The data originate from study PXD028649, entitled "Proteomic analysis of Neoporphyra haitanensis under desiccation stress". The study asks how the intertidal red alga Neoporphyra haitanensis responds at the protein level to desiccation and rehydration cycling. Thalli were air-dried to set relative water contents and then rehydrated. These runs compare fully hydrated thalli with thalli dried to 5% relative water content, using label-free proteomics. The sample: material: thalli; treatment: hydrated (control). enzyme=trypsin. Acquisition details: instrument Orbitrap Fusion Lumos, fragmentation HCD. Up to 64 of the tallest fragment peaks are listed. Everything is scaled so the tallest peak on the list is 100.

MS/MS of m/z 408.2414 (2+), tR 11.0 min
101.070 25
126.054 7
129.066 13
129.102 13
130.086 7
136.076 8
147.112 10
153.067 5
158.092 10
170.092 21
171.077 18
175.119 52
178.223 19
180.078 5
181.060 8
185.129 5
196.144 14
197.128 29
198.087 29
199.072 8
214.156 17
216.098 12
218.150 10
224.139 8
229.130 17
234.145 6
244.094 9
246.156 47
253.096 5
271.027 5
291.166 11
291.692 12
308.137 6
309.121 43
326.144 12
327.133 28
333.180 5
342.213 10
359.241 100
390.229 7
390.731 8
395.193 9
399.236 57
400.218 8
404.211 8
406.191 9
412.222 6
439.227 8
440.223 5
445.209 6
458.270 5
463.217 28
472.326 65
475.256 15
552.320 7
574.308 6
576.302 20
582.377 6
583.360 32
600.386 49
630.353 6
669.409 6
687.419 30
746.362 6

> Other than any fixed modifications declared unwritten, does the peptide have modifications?
The answer is no.

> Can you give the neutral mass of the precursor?
The calculation (m/z − 1.00728) × 2 returns 814.468 Da.

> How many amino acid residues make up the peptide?
Length: 7 residues.

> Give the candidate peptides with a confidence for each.
QSQILAR, 99%

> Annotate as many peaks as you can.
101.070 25 a1+
126.054 7 unknown
129.066 13 unknown
129.102 13 unknown
130.086 7 unknown
136.076 8 unknown
147.112 10 unknown
153.067 5 unknown
158.092 10 y1-NH3+
170.092 21 unknown
171.077 18 unknown
175.119 52 y1+
178.223 19 unknown
180.078 5 unknown
181.060 8 unknown
185.129 5 int(LA)
196.144 14 unknown
197.128 29 unknown
198.087 29 b2-H2O+
199.072 8 b2-NH3+
214.156 17 unknown
216.098 12 b2+
218.150 10 unknown
224.139 8 unknown
229.130 17 y2-NH3+
234.145 6 unknown
244.094 9 unknown
246.156 47 y2+
253.096 5 unknown
271.027 5 unknown
291.166 11 unknown
291.692 12 unknown
308.137 6 unknown
309.121 43 unknown
326.144 12 b3-H2O+
327.133 28 b3-NH3+
333.180 5 unknown
342.213 10 y3-NH3+
359.241 100 y3+
390.229 7 unknown
390.731 8 unknown
395.193 9 unknown
399.236 57 p-H2O++
400.218 8 unknown
404.211 8 unknown
406.191 9 unknown
412.222 6 unknown
439.227 8 b4-H2O+
440.223 5 unknown
445.209 6 unknown
458.270 5 unknown
463.217 28 unknown
472.326 65 y4+
475.256 15 unknown
552.320 7 b5-H2O+
574.308 6 unknown
576.302 20 unknown
582.377 6 unknown
583.360 32 y5-NH3+
600.386 49 y5+
630.353 6 unknown
669.409 6 y6-H2O+
687.419 30 y6+
746.362 6 unknown

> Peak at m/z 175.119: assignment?
The peak at m/z 175.119 is y1+: the last residue (R), charge 1+.

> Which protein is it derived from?
Uncharacterized protein (I4F81_006802, A0ACC3C311, Pyropia yezoensis), residues 124 to 130.

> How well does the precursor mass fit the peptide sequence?
Against the calculated m/z of 408.2403, the error is +2.6 ppm.